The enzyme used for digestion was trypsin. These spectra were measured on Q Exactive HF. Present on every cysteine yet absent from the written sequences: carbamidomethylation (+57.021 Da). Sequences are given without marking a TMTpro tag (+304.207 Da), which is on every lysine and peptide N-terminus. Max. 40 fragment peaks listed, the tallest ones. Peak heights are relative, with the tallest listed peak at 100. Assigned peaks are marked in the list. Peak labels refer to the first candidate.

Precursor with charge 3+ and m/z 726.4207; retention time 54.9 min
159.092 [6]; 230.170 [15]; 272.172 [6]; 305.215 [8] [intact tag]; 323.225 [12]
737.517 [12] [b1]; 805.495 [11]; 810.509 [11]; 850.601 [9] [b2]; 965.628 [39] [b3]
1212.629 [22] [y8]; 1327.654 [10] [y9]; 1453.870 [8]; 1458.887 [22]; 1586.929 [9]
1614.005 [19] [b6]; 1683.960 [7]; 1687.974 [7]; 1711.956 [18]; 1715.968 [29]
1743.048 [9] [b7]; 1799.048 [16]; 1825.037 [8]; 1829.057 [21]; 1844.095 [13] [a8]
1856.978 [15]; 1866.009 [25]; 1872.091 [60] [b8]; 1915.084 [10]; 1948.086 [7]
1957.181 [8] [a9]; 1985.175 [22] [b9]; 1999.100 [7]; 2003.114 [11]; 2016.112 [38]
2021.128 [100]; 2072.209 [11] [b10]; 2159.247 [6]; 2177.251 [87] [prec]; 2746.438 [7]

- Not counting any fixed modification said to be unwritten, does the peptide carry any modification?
  Yes, it bears deamidation on N3.

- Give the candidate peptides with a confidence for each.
  KLN(deam)KTDEEISS
Confidence: 99%